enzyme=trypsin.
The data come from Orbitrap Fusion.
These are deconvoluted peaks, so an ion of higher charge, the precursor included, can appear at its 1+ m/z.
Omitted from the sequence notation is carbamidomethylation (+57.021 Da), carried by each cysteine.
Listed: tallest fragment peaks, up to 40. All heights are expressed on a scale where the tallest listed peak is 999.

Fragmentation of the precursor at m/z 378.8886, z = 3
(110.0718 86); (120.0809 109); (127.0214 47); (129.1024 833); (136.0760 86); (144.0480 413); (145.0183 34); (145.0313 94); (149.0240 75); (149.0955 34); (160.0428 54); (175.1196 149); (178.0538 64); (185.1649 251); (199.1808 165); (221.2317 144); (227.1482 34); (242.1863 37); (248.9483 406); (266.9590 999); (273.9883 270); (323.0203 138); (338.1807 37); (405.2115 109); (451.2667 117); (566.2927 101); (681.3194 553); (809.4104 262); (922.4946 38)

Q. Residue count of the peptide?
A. The peptide has 9 residues.

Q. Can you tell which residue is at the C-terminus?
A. Arginine, R.

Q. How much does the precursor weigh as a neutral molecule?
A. From (m/z − 1.00728) × 3 we get 1133.644 Da.

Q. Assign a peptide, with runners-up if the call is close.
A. VLLKDDLYR [99%]

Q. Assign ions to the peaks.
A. 681.3194 [y5], 809.4104 [y6], 185.1649 [a2], 175.1196 [y1], 451.2667 [y3], 405.2115 [y6²⁺], 566.2927 [y4], 136.0760 [imm. Y], 922.4946 [y7], 338.1807 [y2]